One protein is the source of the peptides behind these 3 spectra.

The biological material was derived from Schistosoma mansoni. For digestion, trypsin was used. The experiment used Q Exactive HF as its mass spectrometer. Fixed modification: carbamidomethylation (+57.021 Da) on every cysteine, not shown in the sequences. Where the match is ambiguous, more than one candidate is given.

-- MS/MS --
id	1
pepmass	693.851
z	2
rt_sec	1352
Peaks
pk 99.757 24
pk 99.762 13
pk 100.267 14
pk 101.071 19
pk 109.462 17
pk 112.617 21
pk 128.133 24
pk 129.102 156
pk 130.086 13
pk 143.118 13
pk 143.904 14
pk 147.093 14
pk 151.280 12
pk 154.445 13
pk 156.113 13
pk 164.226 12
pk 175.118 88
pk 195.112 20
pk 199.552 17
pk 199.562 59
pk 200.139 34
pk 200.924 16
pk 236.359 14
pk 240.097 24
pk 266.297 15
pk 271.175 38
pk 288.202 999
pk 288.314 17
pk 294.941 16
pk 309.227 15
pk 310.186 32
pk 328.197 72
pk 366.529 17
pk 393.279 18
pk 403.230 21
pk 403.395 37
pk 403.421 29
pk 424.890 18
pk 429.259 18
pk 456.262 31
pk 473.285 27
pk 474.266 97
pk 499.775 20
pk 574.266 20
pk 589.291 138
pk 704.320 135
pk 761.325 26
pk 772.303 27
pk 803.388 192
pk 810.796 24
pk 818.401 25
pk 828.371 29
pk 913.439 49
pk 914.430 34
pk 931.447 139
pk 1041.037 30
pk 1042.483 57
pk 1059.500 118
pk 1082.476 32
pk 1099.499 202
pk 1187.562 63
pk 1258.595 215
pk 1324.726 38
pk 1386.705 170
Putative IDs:
  KAQQQVDDADLR: 99%
Identified fragments: {"288.202": "y2", "1258.595": "y11", "1099.499": "b10", "803.388": "y7", "931.447": "y8", "589.291": "y5", "704.320": "y6", "1059.500": "y9", "474.266": "y4", "175.118": "y1", "328.197": "b3", "1187.562": "y10", "1042.483": "y9-NH3", "913.439": "b8", "271.175": "y2-NH3", "200.139": "b2", "310.186": "b3-H2O", "1082.476": "b10-NH3", "403.230": "y3", "101.071": "imm Q"}

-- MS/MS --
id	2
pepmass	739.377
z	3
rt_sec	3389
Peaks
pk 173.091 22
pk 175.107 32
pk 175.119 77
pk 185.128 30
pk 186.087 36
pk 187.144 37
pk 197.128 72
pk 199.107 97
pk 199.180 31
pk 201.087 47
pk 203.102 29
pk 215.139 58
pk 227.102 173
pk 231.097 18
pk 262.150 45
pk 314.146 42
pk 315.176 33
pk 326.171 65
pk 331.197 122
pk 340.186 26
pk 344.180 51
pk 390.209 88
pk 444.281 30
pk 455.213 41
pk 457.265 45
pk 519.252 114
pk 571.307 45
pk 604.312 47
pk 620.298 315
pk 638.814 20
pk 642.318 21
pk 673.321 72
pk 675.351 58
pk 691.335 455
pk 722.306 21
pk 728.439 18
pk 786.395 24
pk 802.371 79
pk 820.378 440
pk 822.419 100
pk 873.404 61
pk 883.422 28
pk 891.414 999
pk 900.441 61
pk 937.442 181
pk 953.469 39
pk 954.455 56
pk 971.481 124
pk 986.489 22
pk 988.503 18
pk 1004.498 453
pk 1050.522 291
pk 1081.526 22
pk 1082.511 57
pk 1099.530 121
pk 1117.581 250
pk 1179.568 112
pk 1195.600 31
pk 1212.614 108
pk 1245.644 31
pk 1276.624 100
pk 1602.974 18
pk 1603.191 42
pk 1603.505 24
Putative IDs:
  ITELNSQNAQLIAEATEQSR: 99%
Identified fragments: {"891.414": "y8", "691.335": "y6", "1004.498": "y9", "820.378": "y7", "620.298": "y5", "1117.581": "y10", "971.481": "b9", "1099.530": "b10", "519.252": "y4", "1212.614": "b11", "390.209": "y3", "802.371": "y7-H2O", "175.119": "y1", "673.321": "y6-H2O", "197.128": "b2-H2O", "326.171": "b3-H2O", "900.441": "b8", "873.404": "y8-H2O", "215.139": "b2", "1082.511": "b10-NH3", "954.455": "b9-NH3", "344.180": "b3", "201.087": "internal AE", "457.265": "b4", "571.307": "b5", "262.150": "y2", "314.146": "internal QNA", "953.469": "b9-H2O", "187.144": "a2", "186.087": "internal NA", "1195.600": "b11-NH3", "1245.644": "y11", "185.128": "internal IA", "883.422": "b8-NH3", "786.395": "b7", "173.091": "internal AT", "1081.526": "b10-H2O", "986.489": "y9-H2O", "231.097": "internal TE"}
Looks chimeric with: TTPEIDFACLPSK (2+), giving b2 203.102, y3 331.197, y4 444.281, y5 604.312, y6 675.351, y7 822.419, y8 937.442, y9 1050.522, y10 1179.568, y11 1276.624

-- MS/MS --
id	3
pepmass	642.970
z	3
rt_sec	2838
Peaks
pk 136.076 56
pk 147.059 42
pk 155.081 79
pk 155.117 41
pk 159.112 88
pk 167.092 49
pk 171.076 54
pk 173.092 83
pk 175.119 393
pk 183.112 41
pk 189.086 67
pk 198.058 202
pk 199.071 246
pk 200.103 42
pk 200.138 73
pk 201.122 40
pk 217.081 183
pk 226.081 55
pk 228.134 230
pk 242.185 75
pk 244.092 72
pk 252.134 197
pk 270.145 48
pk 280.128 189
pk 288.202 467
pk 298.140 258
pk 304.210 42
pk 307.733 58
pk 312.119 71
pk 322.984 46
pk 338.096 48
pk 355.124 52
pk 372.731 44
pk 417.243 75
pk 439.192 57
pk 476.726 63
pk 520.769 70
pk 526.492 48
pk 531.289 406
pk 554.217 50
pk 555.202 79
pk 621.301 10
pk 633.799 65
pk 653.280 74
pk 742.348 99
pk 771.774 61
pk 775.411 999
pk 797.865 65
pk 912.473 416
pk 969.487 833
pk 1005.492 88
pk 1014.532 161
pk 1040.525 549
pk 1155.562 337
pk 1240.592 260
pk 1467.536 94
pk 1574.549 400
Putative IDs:
  ESVQAEQDAGHMINELR: 99%
Identified fragments: {"775.411": "y6", "969.487": "y8", "1040.525": "y9", "288.202": "y2", "912.473": "y7", "531.289": "y4", "175.119": "y1", "1155.562": "y10", "298.140": "b3-H2O", "199.071": "b2-H2O", "228.134": "internal VQ", "217.081": "b2", "742.348": "y13 2+", "417.243": "y3", "200.138": "internal VQ-CO", "244.092": "internal QD", "520.769": "y9 2+", "189.086": "a2", "797.865": "y14-NH3 2+", "633.799": "y11-NH3 2+", "200.103": "internal QA"}

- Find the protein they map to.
  Paramyosin (A0A3Q0KEE5).

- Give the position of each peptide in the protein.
  ITELNSQNAQLIAEATEQSR (189-208), ESVQAEQDAGHMINELR (772-788), KAQQQVDDADLR (821-832).

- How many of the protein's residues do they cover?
  49/932 residues (5%).